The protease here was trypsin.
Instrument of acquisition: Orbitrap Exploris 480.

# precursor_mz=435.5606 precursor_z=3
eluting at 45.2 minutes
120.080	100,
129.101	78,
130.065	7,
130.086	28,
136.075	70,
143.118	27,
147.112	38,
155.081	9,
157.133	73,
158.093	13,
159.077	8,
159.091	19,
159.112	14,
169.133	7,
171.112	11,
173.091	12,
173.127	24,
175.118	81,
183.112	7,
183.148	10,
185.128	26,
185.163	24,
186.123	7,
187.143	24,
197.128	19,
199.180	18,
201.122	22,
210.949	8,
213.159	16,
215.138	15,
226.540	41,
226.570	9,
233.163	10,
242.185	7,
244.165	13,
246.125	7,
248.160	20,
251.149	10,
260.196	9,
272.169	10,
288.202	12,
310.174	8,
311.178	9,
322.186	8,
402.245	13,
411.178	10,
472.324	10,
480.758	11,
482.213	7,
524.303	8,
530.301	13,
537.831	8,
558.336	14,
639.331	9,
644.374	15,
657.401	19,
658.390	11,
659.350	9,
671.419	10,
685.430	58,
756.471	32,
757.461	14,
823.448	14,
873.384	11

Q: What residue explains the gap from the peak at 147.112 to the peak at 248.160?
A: The step is 101.048; threonine (T) has residue mass 101.048 and matches it.

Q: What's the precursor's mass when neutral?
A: Evaluating 3 × (m/z − 1.00728) gives 1303.660 Da.

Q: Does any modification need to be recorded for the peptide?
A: Yes, it has carbamidomethylation on C2.

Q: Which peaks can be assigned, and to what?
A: y1 +K 147.112; y2 +T 248.160; y4 +YL 524.303; y5 +D 639.331; y7 +AI 823.448; y8++ +H 480.758; b4 482.213; y1-H2O 129.101; y1-NH3 130.086; immonium Y 136.075

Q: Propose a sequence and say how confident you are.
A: AC(+57.02)LHAIDYLTK, near certain

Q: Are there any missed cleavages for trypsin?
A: Zero missed sites.

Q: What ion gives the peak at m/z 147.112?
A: The identity of the m/z 147.112 peak is y1: the last residue (K), charge 1+.

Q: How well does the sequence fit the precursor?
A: The m/z calculates to 435.5604, so the error is +0.4 ppm.